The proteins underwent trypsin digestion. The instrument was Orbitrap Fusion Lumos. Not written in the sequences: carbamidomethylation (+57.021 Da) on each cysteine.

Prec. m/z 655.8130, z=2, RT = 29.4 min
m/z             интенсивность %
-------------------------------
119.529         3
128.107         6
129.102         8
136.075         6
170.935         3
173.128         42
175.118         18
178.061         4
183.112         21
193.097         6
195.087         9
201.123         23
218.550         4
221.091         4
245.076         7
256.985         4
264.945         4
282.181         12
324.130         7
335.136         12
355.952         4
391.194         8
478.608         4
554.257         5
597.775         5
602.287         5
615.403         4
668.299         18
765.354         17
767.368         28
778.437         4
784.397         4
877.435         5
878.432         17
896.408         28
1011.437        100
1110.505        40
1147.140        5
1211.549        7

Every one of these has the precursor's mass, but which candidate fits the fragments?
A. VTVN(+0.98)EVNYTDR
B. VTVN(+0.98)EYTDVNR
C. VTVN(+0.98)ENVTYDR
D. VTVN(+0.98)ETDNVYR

Option A.

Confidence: firm
Identified fragments: y8 at 1011.44, a2 at 173.13, y9 at 1110.51, y6 at 767.37, y7 at 896.41, b2 at 201.12, b2-H2O at 183.11, y5 at 668.30, y1 at 175.12, b3-H2O at 282.18, y3 at 391.19, N(+0.98)E internal at 245.08, y10 at 1211.55, immonium Y at 136.08, y4 at 554.26